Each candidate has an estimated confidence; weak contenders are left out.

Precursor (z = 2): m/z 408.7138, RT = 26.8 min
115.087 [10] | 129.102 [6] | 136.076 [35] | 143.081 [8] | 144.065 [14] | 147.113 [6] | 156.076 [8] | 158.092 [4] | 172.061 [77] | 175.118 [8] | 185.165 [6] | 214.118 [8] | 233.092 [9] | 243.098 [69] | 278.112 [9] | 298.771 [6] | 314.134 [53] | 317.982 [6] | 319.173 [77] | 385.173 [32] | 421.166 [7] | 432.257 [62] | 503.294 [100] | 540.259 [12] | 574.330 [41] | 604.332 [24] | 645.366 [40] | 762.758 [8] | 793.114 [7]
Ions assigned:
mz,ion
503.294,y5
172.061,b1
319.173,y3
243.098,b2
432.257,y4
314.134,b3
574.330,y6
645.366,y7
385.173,b4
144.065,a1
115.087,int AA-CO
214.118,int AAA
175.118,y1
143.081,int AA
158.092,y1-NH3
Proposed peptide: [Acetyl]-EAAALGSR
Confidence: 0.99
Modified residues: acetylation on the N-terminus | Elemental formula: C33H57N11O13 | Calculated monoisotopic mass: 815.4137 Da | Backbone bonds with an ion: 6 of 7 | Organism: Homo sapiens | Observed mass: 815.413 Da | Residues whose order the peaks leave open: G6-S7

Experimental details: Material from Homo sapiens was analysed. Protease for the digest: trypsin. The data were collected using HCD fragmentation.